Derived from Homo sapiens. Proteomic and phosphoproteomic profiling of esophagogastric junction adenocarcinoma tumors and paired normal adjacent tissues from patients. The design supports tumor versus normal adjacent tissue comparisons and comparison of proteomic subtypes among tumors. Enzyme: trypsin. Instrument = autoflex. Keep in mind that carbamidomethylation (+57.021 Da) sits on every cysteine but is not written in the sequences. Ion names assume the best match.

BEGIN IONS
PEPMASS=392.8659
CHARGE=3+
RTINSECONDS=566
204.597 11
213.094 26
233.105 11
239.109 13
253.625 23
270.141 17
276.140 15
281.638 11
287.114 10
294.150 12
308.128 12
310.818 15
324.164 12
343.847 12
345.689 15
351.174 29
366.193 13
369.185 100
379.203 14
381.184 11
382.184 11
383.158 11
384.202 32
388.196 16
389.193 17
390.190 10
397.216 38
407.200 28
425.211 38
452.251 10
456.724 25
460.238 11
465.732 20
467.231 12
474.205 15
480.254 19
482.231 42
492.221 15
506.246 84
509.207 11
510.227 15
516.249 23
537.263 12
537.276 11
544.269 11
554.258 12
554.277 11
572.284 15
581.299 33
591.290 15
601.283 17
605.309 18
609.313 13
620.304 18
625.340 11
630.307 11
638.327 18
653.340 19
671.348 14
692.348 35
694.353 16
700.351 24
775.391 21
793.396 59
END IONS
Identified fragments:
| m/z | ion |
|---|---|
| 213.094 | y2 |
| 253.625 | y5(2+) |
| 324.164 | SVH internal |
| 343.847 | y10(3+) |
| 351.174 | y4-H2O |
| 366.193 | b3-H2O |
| 369.185 | y4 |
| 381.184 | SVHG internal |
| 384.202 | b3 |
| 388.196 | y8-H2O(2+) |
| 425.211 | VHTS internal |
| 456.724 | y9-H2O(2+) |
| 465.732 | y9(2+) |
| 467.231 | b4-H2O |
| 506.246 | y5 |
| 554.277 | b5-H2O |
| 572.284 | b5 |
| 605.309 | y6 |
| 653.340 | b6-H2O |
| 671.348 | b6 |
| 692.348 | y7 |
| 775.391 | y8-H2O |
| 793.396 | y8 |
Best hit: FVHTSVHGVGH (prob. 99%)
Molecular formula: C53H77N17O14 | Mass error: -6.5 ppm | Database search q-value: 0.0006 | Species: Homo sapiens | Specificity: one end was not made by the enzyme